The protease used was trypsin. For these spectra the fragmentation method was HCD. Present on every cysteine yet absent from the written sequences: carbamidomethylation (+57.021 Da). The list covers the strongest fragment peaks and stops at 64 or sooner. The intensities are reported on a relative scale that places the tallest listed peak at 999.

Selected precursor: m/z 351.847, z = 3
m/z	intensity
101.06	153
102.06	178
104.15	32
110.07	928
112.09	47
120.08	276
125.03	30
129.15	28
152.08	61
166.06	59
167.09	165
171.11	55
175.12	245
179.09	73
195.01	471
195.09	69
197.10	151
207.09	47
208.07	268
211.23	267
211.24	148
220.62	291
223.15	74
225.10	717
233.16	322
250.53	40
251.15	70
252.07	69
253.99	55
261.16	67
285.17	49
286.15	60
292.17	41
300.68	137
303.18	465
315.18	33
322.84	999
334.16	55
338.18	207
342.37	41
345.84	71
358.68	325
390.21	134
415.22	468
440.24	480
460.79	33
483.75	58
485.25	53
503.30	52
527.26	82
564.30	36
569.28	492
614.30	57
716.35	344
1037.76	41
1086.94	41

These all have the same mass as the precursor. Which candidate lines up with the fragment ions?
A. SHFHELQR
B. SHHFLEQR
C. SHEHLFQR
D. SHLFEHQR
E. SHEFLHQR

D.

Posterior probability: 0.99
Interpreted peaks:
102.06,immonium E
110.07,immonium H
112.09,immonium R-NH3
120.08,immonium F
175.12,y_1
197.10,a_2
207.09,b_2-H2O
220.62,y_3²⁺
223.15,internal HL-CO
225.10,b_2
233.16,internal LF-CO
251.15,internal HL
261.16,internal LF
285.17,y_2-H2O
286.15,y_2-NH3
303.18,y_2
322.84,y_7³⁺
338.18,b_3
345.84,prec-H2O³⁺
358.68,y_5²⁺
415.22,y_6²⁺
440.24,y_3
483.75,y_7²⁺
485.25,b_4
527.26,prec²⁺
569.28,y_4
614.30,b_5
716.35,y_5